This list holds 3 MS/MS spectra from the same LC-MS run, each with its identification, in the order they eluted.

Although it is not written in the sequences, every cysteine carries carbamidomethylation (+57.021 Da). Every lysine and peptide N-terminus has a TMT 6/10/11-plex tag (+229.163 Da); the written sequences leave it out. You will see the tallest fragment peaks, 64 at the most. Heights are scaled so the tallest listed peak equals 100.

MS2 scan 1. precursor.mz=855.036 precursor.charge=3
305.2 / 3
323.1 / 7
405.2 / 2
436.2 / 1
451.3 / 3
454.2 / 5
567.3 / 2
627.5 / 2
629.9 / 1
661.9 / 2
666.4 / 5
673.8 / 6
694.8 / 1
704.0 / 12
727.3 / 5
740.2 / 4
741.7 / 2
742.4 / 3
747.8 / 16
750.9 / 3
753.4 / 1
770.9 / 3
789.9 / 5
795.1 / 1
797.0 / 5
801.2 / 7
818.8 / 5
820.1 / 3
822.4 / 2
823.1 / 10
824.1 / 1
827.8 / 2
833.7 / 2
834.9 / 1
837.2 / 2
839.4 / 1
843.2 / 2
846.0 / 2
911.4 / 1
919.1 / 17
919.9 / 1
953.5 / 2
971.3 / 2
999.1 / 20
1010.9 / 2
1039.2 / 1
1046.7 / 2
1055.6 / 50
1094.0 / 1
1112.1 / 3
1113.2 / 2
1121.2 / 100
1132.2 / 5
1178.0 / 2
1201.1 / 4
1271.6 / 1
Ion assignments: 305.2 = y3-H2O, 323.1 = y3, 454.2 = y4, 727.3 = y6, 742.4 = y12++, 797.0 = b12++, 919.1 = b14++, 999.1 = b15++, 1055.6 = b16++, 1112.1 = b17-H2O++, 1121.2 = b17++, 1201.1 = b18++
Possible sequences: {"NTAAM(ox)VCSLENRDECLMCGS": "90%"}
PTMs: oxidation on M5
Bonds covered: 7 of 19
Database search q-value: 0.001
Neutral mass: 2562.086 Da
Residues whose order the peaks leave open: N1-S8, L9-R12, D13-E14, G19-S20

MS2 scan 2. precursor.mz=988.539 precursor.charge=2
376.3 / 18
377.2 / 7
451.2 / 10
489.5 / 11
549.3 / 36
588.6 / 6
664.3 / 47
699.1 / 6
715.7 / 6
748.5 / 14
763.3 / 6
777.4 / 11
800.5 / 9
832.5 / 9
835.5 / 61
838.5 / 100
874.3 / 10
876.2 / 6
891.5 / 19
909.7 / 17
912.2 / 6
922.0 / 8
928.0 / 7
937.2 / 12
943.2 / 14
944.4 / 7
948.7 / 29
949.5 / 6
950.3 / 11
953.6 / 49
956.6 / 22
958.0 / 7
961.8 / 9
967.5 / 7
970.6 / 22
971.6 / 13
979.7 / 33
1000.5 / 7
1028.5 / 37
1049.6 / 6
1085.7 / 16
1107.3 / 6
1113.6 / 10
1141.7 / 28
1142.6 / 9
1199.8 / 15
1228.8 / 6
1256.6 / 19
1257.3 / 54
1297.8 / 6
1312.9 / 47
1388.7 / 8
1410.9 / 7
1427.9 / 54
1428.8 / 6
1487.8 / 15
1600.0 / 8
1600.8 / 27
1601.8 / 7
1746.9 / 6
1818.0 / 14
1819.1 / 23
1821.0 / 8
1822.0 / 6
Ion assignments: 376.3 = y1, 489.5 = y2, 549.3 = b3, 588.6 = y3, 664.3 = b4, 748.5 = y4, 777.4 = b5, 800.5 = y12++, 835.5 = y5, 891.5 = b6, 948.7 = y6, 979.7 = parent-H2O++, 1000.5 = a7, 1028.5 = b7, 1085.7 = y7, 1141.7 = b8, 1142.6 = b8 M+1, 1199.8 = y8, 1228.8 = b9, 1312.9 = y9, 1388.7 = b10, 1410.9 = y10-NH3, 1427.9 = y10, 1428.8 = y10 M+1, 1487.8 = b11, 1600.0 = y12, 1600.8 = b12, 1601.8 = b12 M+1
Possible sequences: {"FGDDLNHISCVIK": "99%"}
PTMs: only the fixed ones
Bonds covered: 11 of 12
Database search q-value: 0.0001
Neutral mass: 1975.063 Da
Residues whose order the peaks leave open: G2-D3

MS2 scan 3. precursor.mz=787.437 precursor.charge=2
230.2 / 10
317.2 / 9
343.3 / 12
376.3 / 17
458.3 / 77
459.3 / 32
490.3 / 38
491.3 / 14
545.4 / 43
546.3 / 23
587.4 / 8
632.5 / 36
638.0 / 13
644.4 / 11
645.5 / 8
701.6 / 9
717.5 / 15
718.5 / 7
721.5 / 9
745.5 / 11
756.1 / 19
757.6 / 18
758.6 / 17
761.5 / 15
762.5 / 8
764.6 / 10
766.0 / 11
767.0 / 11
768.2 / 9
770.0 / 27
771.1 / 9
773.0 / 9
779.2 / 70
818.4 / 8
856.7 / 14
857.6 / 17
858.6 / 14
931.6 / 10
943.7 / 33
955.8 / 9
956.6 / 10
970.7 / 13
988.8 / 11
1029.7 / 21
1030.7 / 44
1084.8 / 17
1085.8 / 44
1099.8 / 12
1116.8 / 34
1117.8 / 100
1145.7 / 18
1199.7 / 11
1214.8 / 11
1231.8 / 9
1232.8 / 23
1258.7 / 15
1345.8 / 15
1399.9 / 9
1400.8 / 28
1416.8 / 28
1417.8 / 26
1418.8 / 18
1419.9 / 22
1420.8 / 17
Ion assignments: 317.2 = b1, 343.3 = y3-H2O, 490.3 = y4, 491.3 = y4 M+1, 545.4 = b3, 587.4 = y5-H2O, 644.4 = b4, 757.6 = b5, 856.7 = b6, 1029.7 = y9, 1084.8 = b8, 1399.9 = b11
Possible sequences: {"SLDVLVLDEADR": "99%"}
PTMs: only the fixed ones
Bonds covered: 7 of 11
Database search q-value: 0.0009
Neutral mass: 1572.859 Da
Residues whose order the peaks leave open: L2-D3, L7-D8, E9-D11

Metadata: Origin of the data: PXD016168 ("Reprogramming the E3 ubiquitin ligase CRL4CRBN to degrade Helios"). Species of origin: Homo sapiens. Sample conditions: run type: fraction series; strain: Jurkat; material: cells; health: T-cell acute lymphoblastic leukemia cell line; time: 4 hours; tmt channels: vehicle (DMSO) x3, ALV1 1 µM, ALV2 1 µM; fraction: 17. Protease for the digest: trypsin. The instrument in this experiment was Orbitrap Fusion Lumos; ions were fragmented by CID. Fragment tolerance: 0.5 m/z.